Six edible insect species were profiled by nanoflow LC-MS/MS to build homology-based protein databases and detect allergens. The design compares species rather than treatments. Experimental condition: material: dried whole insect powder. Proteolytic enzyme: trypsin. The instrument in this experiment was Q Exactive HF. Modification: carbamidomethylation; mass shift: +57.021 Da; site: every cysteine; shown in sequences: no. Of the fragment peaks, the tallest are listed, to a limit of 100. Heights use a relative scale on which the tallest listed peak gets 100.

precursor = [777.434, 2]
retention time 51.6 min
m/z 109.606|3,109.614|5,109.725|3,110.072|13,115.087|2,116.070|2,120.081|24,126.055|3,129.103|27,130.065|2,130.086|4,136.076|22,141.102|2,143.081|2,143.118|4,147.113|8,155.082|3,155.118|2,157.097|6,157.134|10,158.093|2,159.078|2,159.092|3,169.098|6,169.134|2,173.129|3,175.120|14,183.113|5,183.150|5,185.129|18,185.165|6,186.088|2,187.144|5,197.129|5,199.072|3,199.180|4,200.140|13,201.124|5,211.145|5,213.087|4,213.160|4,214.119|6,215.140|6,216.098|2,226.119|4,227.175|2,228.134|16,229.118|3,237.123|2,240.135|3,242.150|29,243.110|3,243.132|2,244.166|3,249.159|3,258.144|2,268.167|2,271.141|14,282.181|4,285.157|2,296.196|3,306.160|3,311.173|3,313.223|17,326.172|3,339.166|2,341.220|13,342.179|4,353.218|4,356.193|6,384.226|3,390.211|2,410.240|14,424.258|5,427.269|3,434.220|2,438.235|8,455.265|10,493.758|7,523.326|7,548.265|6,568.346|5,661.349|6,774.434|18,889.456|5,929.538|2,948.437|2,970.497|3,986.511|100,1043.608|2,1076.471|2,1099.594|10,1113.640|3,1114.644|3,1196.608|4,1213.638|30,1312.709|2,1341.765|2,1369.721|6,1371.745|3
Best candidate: LAGVNLPDILNQMR
Confidence: 99%
Chemical formula: C67H116N20O20S; Explained intensity: 65%; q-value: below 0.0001; Protein: Serpin 7 (A0A6G9W2R3); Location: 252-265; Precursor neutral mass: 1552.853 Da; Stretches of unproven order: L1-A2
Matched peaks: y8 at 986.511, y10 at 1213.638, b3 at 242.150, GV-CO internal at 129.103, y6 at 774.434, b2 at 185.129, a4 at 313.223, NL internal at 228.134, y1 at 175.120, GVN internal at 271.141, b4 at 341.220, NL-CO internal at 200.140, b5 at 455.265, y9 at 1099.594, a2 at 157.134, b5-NH3 at 438.235, y8(2+) at 493.758, y5 at 661.349, VN internal at 214.119, y4 at 548.265, GV internal at 157.097, LNQ internal at 356.193, y12 at 1369.721, y7 at 889.456, DI-CO internal at 201.124, b6 at 568.346, VNLP internal at 424.258, LP internal at 211.145, LP-CO internal at 183.150, IL-CO internal at 199.180, AGVN internal at 342.179, PD internal at 213.087, y10-NH3 at 1196.608, GVNL internal at 384.226, a5 at 427.269, NQ internal at 243.110, LPD internal at 326.172, DI internal at 229.118, y2 at 306.160, y11 at 1312.709, y3 at 434.220, y1-NH3 at 158.093, IL internal at 227.175